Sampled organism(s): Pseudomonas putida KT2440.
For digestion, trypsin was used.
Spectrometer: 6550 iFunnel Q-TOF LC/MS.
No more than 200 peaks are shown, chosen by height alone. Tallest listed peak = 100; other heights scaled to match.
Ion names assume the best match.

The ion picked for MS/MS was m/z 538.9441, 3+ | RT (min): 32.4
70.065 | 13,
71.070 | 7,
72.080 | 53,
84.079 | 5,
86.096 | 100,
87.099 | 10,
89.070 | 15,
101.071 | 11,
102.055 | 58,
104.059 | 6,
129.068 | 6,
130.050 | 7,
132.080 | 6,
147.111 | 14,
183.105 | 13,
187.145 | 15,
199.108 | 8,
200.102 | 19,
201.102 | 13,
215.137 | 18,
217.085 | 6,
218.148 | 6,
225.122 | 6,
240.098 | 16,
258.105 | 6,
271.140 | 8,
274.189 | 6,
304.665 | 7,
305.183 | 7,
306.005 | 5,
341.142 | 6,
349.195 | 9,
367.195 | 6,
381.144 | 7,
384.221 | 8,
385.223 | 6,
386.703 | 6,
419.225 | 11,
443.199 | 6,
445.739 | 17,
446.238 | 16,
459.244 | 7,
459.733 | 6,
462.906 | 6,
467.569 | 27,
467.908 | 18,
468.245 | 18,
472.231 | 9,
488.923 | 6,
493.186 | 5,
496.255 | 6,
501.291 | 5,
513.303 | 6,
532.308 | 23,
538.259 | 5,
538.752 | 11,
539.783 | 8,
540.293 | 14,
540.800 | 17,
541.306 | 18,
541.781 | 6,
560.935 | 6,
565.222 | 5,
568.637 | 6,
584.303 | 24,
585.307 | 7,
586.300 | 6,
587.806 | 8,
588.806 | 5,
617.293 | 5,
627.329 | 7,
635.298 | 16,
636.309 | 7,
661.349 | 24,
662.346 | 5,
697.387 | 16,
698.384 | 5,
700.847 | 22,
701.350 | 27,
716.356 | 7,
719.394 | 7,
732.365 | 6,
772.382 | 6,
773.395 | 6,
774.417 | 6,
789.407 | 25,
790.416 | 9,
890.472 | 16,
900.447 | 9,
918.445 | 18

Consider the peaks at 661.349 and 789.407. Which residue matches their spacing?
That is a gap of 128.058, so it matches glutamine (Q) (residue mass 128.059).

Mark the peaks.
imm. L/I	86.096
imm. L/I 13C	87.099
imm. Q	101.071
imm. E	102.055
y1	147.111
b2	200.102
y2	218.148
b3	271.140
y3	305.183
b4-NH3	367.195
b4	384.221
y7-NH3^2	386.703
y4	419.225
y8^2	459.733
y5	532.308
b6	584.303
b6 13C	585.307
y6	661.349
b7	697.387
y7-NH3	772.382
y7	789.407
y7 13C	790.416
y8-H2O	900.447
y8	918.445

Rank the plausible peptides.
AQALAEIEQELNSAK (prob. 99%)

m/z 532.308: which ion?
m/z 532.308 represents y5, namely the last 5 residues (LNSAK), charge 1+.

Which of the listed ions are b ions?
b2, b3, b4, b6 and b7.

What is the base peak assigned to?
The ion imm. L/I accounts for m/z 86.096: the immonium ion of leucine or isoleucine.

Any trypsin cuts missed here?
Missed sites: 0.